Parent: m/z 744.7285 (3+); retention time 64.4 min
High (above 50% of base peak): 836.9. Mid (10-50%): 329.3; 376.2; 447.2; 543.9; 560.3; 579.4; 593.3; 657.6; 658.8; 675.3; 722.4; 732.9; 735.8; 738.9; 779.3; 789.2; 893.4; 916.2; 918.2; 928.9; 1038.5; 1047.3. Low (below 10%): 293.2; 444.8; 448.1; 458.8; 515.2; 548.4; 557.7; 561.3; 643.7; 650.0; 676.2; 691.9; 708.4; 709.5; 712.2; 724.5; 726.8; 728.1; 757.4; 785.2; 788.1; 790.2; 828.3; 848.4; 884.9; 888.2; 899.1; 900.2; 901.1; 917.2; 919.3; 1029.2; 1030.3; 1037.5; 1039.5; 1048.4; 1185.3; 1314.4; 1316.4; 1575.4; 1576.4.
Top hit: (tmt)-RVGDAGMP(ox)GVEENDLAK(tmt)
Confidence: 75%
Next best: (tmt)-RVGDAGM(ox)PGVEENDLAK(tmt), probability 25%
The peaks do not settle the modification site.
From protein: Protein GOLM2 (Golm2, Q6P2L7)
Assignments (best match): 329.3 [b4++], 376.2 [y1], 447.2 [y2], 448.1 [y2 isotope], 458.8 [b7++], 515.2 [b8++], 543.9 [b9++], 560.3 [y3], 561.3 [y3 isotope], 593.3 [b10++ or y9-H2O++], 657.6 [b11++], 658.8 [y10++], 675.3 [y4], 676.2 [y4 isotope], 722.4 [b12++], 724.5 [y11++], 728.1 [b5], 738.9 [prec-H2O+++], 779.3 [b13++ or y13-H2O++], 785.2 [b6], 788.1 [y13++], 789.2 [y5], 790.2 [y5 isotope], 828.3 [b14-NH3++ or b14-H2O++], 836.9 [b14++], 893.4 [b15++], 916.2 [b7], 917.2 [b7 isotope], 918.2 [y6], 919.3 [y6 isotope], 928.9 [b16++], 1047.3 [y7], 1048.4 [y7 isotope], 1314.4 [b11], 1316.4 [y10], 1575.4 [y13], 1576.4 [y13 isotope]

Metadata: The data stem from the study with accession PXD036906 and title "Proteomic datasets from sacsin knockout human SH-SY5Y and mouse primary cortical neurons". Origin (species): Mus musculus. Digestion protease: trypsin. Method used for fragmentation: CID. Fragments were measured at unit resolution, so match them within 0.5 m/z.